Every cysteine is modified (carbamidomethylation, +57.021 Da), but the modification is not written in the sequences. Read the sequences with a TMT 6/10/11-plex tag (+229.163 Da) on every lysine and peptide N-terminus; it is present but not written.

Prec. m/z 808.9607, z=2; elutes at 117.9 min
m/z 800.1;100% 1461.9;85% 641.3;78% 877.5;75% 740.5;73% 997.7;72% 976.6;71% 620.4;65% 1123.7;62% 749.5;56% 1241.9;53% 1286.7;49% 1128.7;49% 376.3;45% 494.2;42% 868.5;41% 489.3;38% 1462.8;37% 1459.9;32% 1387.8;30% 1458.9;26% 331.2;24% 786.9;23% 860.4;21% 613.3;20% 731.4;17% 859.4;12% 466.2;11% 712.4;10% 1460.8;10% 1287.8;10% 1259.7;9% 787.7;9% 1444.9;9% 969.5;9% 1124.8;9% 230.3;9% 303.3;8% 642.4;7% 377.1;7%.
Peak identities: 376.3 = y1, 489.3 = y2, 620.4 = y3, 749.5 = y4, 877.5 = y5, 976.6 = y6, 1123.7 = y7, 1286.7 = y8, 331.2 = b1, 494.2 = b2, 641.3 = b3, 740.5 = b4, 868.5 = b5, 997.7 = b6, 1128.7 = b7, 731.4 = y4-H2O, 860.4 = y5-NH3, 303.3 = a1, 466.2 = a2, 613.3 = a3, 712.4 = a4, 969.5 = a6, 800.1 = prec-H2O++, 642.4 = b3 iso1, 1124.8 = y7 iso1, 1287.8 = y8 iso1
Leading candidate: TYFVQEMLK, probability 0.99
Modifications: only the fixed ones; Formula: C70[13C]8H123N13[15N]2O19S; Precursor mass error: +1.2 ppm; Explained intensity: 75%; Bond coverage: 8 of 8; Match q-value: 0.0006; Observed mass: 1615.907 Da; Specificity: one end was not made by the enzyme; Stretches of unproven order: none

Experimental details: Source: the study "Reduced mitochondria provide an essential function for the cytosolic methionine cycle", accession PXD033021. Organism(s): Paratrimastix pyriformis. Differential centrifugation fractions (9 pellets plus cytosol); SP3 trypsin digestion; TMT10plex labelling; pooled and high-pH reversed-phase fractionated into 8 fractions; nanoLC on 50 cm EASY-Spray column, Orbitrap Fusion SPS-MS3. Recorded for this sample: material: cells; tmt channels: differential centrifugation subcellular fractions (LOPIT). enzyme=trypsin. Instrument: Orbitrap Fusion, CID. Expect fragment mass errors of up to 0.5 m/z.